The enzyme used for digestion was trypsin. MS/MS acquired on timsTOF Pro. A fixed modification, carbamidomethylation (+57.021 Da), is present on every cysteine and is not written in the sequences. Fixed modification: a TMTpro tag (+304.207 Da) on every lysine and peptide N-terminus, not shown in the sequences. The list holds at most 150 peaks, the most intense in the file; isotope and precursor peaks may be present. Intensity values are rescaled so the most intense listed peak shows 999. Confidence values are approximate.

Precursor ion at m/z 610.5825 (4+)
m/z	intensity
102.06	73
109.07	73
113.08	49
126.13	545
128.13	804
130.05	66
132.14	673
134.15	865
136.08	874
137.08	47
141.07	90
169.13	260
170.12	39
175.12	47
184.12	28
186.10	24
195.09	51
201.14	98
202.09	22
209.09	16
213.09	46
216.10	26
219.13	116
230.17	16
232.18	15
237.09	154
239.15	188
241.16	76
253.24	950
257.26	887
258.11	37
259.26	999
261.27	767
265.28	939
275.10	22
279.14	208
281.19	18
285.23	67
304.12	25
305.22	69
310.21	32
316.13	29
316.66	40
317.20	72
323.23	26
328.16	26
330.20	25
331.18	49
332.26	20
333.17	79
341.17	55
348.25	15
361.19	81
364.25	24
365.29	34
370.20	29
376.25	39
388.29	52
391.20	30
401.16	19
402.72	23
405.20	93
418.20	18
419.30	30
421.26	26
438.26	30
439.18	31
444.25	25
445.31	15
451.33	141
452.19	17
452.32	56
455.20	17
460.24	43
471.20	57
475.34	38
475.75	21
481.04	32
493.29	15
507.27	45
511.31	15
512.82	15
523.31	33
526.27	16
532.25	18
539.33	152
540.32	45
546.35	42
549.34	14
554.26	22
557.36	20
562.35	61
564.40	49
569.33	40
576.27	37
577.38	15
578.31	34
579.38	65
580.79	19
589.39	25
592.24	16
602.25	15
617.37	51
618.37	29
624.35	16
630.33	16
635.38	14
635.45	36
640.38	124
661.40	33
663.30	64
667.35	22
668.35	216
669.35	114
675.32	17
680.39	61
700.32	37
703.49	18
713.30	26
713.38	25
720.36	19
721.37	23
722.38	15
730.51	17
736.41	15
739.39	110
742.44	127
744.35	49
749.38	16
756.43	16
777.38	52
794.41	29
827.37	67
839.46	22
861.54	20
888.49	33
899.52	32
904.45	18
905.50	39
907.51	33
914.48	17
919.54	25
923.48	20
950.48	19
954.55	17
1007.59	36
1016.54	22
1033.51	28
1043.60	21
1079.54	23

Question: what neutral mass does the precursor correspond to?
Neutral mass = 4 × (m/z − 1.00728) = 2438.301 Da.

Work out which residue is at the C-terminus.
Lysine (K).

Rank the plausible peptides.
AYEAQTEPVLQYYQK
Confidence: 99%
Could also be: nothing close

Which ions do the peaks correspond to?
- immonium Y, 136.08
- tag reporter, 134.15
- tag reporter, 128.13
- tag reporter, 132.14
- tag reporter, 126.13
- b3, 668.35
- y1, 451.33
- y3, 742.44
- b3 13C, 669.35
- b4, 739.39
- immonium E, 102.06
- y2, 579.38
- y2-NH3, 562.35
- y4, 905.50
- b1, 376.25
- y4-NH3, 888.49
- b7-H2O, 1079.54
- b4-H2O, 721.37
- y5-NH3, 1016.54
- b6-H2O, 950.48
- a1, 348.25
- y9²⁺, 736.41
- b4-H2O 13C, 722.38
- a2, 511.31

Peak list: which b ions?
b1, b3 and b4.

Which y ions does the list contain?
y1, y2, y3, y4 and y9.

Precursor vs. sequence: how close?
theoretical_mz=610.5817; error=+1.2 ppm.

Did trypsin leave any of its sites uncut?
None present.